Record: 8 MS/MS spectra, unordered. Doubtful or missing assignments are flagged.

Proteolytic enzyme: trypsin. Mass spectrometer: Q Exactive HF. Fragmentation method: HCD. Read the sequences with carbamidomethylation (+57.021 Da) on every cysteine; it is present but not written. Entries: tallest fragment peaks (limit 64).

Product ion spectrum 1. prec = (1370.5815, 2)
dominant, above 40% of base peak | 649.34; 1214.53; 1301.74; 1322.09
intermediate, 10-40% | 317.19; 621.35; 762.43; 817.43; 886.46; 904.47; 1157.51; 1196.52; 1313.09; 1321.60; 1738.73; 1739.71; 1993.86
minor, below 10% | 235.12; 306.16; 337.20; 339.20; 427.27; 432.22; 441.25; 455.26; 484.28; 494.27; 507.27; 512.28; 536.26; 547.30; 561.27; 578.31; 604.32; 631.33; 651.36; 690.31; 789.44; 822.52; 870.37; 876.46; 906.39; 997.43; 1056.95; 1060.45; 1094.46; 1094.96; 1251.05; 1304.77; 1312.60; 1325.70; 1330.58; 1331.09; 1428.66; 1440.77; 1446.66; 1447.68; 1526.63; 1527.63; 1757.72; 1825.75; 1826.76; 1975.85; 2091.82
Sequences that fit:
- AAAAGLGHPASPGGS[Phospho]EDGPPGSEEEDAAR 95%
Cleavages seen: 13 of 28
Peak labels: 235.12 int HP; 306.16 int HPA; 317.19 y3; 427.27 a6; 432.22 y4; 455.26 b6; 494.27 b7-18; 512.28 b7; 561.27 y5; 621.35 a8; 631.33 b8-18; 649.34 b8; 690.31 y6; 789.44 a10; 817.43 b10; 886.46 b11-18; 904.47 b11; 906.39 y8; 997.43 y21-98^2; 1060.45 y10; 1094.46 y23-98^2; 1094.96 y23-98^2 M+1; 1157.51 y11; 1196.52 y12-18; 1214.53 y12; 1321.60 precursor-98^2; 1428.66 b17-98; 1526.63 b17; 1527.63 y15-98; 1738.73 y18-98; 1825.75 y19-98; 1826.76 y19-98 M+1; 1993.86 y21-98; 2091.82 y21

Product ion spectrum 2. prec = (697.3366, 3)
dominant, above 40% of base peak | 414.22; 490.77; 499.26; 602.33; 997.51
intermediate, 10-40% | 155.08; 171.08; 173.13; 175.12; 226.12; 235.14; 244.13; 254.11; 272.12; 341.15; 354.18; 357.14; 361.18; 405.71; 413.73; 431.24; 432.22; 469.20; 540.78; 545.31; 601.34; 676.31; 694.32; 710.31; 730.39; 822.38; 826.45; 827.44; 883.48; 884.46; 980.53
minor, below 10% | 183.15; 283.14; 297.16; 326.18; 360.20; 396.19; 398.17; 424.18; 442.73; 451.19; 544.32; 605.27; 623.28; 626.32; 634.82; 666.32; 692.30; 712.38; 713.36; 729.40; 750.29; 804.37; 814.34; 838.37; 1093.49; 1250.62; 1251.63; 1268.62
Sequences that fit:
- GSPGADGPAGSPGTPGPQGIAGQR isolated at M+1 75%
Peak labels: 175.12 y1; 226.12 int PGA; 283.14 int GPQ; 341.15 int PGAD; 360.20 y3; 398.17 int PGADG; 413.73 y8^2; 431.24 y4; 490.77 y10^2; 544.32 y5; 601.34 y6; 692.30 b9-18; 710.31 b9; 712.38 y7-17; 729.40 y7; 826.45 y8; 883.48 y9; 980.53 y10

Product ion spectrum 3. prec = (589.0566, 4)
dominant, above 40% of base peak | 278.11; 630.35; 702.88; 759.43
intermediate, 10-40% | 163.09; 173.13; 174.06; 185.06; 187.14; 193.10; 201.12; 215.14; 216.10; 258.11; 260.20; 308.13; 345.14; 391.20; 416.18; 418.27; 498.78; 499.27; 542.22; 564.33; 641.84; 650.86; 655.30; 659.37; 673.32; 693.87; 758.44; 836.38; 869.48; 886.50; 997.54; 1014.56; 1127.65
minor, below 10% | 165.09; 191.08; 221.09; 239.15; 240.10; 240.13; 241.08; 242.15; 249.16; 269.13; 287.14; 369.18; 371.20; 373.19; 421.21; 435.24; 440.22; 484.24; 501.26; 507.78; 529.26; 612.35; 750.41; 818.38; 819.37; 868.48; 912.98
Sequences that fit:
- ASQEISGYLSW[Trp->Kynurenin]LQQKPDGTIK 90%
Cleavages seen: 15 of 20
Peak labels: 187.14 int TI-28; 193.10 int GY-28; 201.12 y4-17^2; 215.14 int TI; 216.10 int SQ; 221.09 int GY; 240.10 int QE-18; 242.15 int LQ; 258.11 int QE; 260.20 y2; 269.13 b3-18; 278.11 int SW[Trp->Kynurenin]; 287.14 b3; 308.13 int SGY; 345.14 int SQE; 371.20 int QEI; 373.19 int LSW[Trp->Kynurenin]-18; 391.20 int LSW[Trp->Kynurenin]; 416.18 b4; 418.27 y4; 421.21 int ISGY; 435.24 y8-17^2; 484.24 int PDGTI; 498.78 y9-18^2; 499.27 y9-17^2; 507.78 y9^2; 529.26 b5; 564.33 y10^2; 612.35 y6-18; 630.35 y6; 650.86 y11-17^2; 655.30 b7-18; 659.37 y11^2; 673.32 b7; 693.87 y12-18^2; 702.88 y12^2; 750.41 y13-18^2; 758.44 y7; 759.43 y13^2; 818.38 b8-18; 836.38 b8; 868.48 y8-18; 869.48 y15^2; 886.50 y8; 912.98 y16^2; 997.54 y9-17; 1014.56 y9; 1127.65 y10

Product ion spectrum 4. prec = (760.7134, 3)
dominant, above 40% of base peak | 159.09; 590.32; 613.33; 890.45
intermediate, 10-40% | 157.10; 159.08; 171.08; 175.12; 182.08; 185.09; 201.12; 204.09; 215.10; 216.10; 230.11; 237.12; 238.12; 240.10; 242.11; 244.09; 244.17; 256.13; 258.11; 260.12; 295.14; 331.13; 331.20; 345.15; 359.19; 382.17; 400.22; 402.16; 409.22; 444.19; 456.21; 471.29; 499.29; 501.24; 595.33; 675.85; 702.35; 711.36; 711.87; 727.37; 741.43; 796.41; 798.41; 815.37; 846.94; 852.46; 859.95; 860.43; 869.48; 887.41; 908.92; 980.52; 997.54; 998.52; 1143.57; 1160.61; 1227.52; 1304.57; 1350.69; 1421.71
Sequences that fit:
- ASQDVSTAVAW[Trp->Kynurenin]YQQKPGQSPK 90%
Cleavages seen: 14 of 20
Peak labels: 157.10 y3-18^2; 159.08 b2; 159.09 imm(W); 185.09 int SP; 215.10 int DV; 216.10 int SQ; 242.11 int STA-18; 244.09 int QD; 244.17 y2; 260.12 int STA; 331.13 int SQD; 331.20 y3; 359.19 int VSTA; 402.16 b4; 501.24 b5; 595.33 y6-18; 613.33 y6; 675.85 y11^2; 702.35 y12-18^2; 711.36 y12^2; 711.87 y12^2 M+1; 741.43 y7; 796.41 y14^2; 846.94 y15^2; 852.46 y8-17; 869.48 y8; 890.45 y16^2; 980.52 y9-17; 997.54 y9; 1143.57 y10-17; 1160.61 y10; 1350.69 y11; 1421.71 y12

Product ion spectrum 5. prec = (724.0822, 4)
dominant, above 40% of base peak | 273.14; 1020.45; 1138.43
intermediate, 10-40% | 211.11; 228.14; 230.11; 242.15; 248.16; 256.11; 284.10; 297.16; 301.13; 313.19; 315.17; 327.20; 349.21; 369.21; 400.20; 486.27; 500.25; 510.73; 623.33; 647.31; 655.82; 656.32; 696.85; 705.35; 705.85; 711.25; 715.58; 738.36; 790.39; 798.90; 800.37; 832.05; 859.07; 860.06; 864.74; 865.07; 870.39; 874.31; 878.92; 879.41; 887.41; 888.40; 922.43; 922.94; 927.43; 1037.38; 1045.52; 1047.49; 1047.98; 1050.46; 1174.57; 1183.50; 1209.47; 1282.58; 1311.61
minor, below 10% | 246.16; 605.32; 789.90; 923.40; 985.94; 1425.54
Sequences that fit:
- NWVERN[Deamidated]SYSCSVVHEGLHN[Deamidated]HHTTK 95%
Cleavages seen: 16 of 23
Peak labels: 248.16 y2; 273.14 a2; 284.10 b2-17; 301.13 b2; 349.21 y3; 400.20 b3; 486.27 y4; 500.25 int VERN[Deamidated]; 605.32 y5-18; 623.33 y5; 647.31 y11-18^2; 656.32 y11^2; 696.85 y12-18^2; 705.85 y12^2; 738.36 y6; 789.90 y14-18^2; 790.39 y14-17^2; 798.90 y14^2; 800.37 b6; 832.05 y21^3; 865.07 y22^3; 870.39 b7-17; 878.92 y15^2; 887.41 b7; 922.43 y16^2; 1045.52 y9; 1047.49 y18^2; 1050.46 b8; 1174.57 y10; 1311.61 y11

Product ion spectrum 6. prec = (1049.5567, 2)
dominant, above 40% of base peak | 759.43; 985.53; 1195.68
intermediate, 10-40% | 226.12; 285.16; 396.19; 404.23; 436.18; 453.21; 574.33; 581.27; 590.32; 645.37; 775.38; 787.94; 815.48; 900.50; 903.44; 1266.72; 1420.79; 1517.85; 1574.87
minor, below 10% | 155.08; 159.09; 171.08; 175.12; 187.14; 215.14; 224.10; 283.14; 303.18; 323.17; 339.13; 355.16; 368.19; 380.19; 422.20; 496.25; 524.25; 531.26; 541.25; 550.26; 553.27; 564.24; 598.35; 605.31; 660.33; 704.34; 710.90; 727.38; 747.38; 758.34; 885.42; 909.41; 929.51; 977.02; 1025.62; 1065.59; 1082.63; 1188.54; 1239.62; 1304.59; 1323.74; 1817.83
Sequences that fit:
- GPP[Oxidation]GAQGPPGSPGPLGIAGLTGAR 70%
Peak labels: 155.08 b2; 171.08 int P[Oxidation]G; 175.12 y1; 187.14 int LT-28; 215.14 int LT; 283.14 int QGP; 303.18 y3; 368.19 a5; 380.19 int QGPP; 396.19 b5; 404.23 y4; 496.25 a6; 524.25 b6; 553.27 a7; 564.24 b7-17; 574.33 y6; 581.27 b7; 645.37 y7; 710.90 y16^2; 747.38 a9; 758.34 b9-17; 759.43 y17^2; 775.38 b9; 787.94 y18^2; 815.48 y9; 1025.62 y11; 1082.63 y12; 1266.72 y14; 1323.74 y15; 1420.79 y16; 1517.85 y17; 1574.87 y18

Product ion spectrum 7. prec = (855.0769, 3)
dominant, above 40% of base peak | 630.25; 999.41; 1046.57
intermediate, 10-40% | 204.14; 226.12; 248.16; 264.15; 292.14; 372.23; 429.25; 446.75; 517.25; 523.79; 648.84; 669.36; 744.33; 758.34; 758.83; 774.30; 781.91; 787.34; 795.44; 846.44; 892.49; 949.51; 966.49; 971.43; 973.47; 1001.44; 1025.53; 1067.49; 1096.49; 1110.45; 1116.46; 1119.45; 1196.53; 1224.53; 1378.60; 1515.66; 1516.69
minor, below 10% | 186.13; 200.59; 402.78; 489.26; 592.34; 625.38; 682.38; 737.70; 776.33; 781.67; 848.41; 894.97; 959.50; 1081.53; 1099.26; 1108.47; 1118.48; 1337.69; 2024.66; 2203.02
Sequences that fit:
- GDRGEN[Deamidated]GSPGAPGAPGHPGPPGPVGPSGK isolated at M+2 90%
Cleavages seen: 10 of 28
Peak labels: 186.13 y2-18; 204.14 y2; 226.12 int PGA; 264.15 y6-17^2; 292.14 int PGH; 446.75 y10^2; 517.25 int PGAPGH; 523.79 y12^2; 630.25 b6; 669.36 y15^2; 758.34 b17^2; 774.30 b8; 781.91 y18^2; 795.44 y9; 848.41 precursor-18^3; 892.49 y10; 949.51 y11; 966.49 y23^2; 999.41 b11; 1046.57 y12; 1196.53 a14; 1224.53 b14; 1337.69 y15; 1378.60 b16; 1515.66 b17

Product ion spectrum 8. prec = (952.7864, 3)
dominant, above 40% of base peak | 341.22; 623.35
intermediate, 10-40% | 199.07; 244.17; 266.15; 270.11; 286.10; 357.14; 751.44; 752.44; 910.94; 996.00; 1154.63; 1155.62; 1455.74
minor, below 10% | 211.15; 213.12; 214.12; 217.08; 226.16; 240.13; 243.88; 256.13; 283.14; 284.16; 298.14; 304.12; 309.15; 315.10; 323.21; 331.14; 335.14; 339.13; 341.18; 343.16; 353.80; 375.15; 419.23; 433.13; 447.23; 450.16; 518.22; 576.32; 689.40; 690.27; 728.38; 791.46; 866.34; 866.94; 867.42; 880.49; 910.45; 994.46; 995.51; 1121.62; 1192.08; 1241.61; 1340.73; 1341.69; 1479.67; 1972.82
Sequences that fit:
- ASESVDNYGISFMNWFQQ[Deamidated]KPGQPPK 85%
Cleavages seen: 13 of 24
Peak labels: 199.07 int SE-18; 217.08 int SE; 226.16 y2-18; 244.17 y2; 270.11 b3-18; 283.14 int PGQ; 286.10 int SES-18; 304.12 int SES; 323.21 y3-18; 335.14 int NYG; 341.22 y3; 357.14 b4-18; 375.15 b4; 450.16 int DNYG; 623.35 y6; 728.38 y12^2; 751.44 y7; 866.34 b8; 867.42 y14^2; 880.49 y8; 910.94 y15^2; 996.00 y17^2; 1155.62 y10; 1192.08 y20^2; 1241.61 y21^2; 1341.69 y11; 1455.74 y12